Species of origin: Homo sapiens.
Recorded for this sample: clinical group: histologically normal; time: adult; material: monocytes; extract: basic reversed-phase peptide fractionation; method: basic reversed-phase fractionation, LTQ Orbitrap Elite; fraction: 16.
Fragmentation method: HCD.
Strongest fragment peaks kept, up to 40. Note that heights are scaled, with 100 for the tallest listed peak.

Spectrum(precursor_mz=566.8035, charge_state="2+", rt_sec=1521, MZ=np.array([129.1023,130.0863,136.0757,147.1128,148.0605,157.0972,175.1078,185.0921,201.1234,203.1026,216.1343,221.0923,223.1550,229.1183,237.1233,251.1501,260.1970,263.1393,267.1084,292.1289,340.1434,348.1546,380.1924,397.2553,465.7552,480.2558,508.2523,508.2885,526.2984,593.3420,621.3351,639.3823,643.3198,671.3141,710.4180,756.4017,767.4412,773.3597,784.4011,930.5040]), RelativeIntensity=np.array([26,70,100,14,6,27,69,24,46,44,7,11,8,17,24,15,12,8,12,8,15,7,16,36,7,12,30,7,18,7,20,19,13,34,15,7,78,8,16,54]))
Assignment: TTYGALEHIK
Est. probability: 99%
Chemical formula: C51H81N13O16
Monoisotopic mass: 1131.5924 Da
Mass error: +0.0 ppm
Intensity explained: 69%
Backbone bonds with an ion: 8 of 9
From protein: Ras and Rab interactor 3 (RIN3, Q8TB24)
Fragment matches:
Imm-Y 136.0757
y7 767.4412
y1-NH3 130.0863
a2 175.1078
y8 930.5040
b2 203.1026
y3 397.2553
y1-H2O 129.1023
b2-H2O 185.0921
y5 639.3823
y4 526.2984
internal LEH 380.1924
internal HI 251.1501
y6 710.4180
y1 147.1128
y2 260.1970
internal EH 267.1084
internal YG 221.0923
internal YGA 292.1289
internal HI-CO 223.1550
b3-H2O 348.1546
y8 2+ 465.7552
y4-H2O 508.2885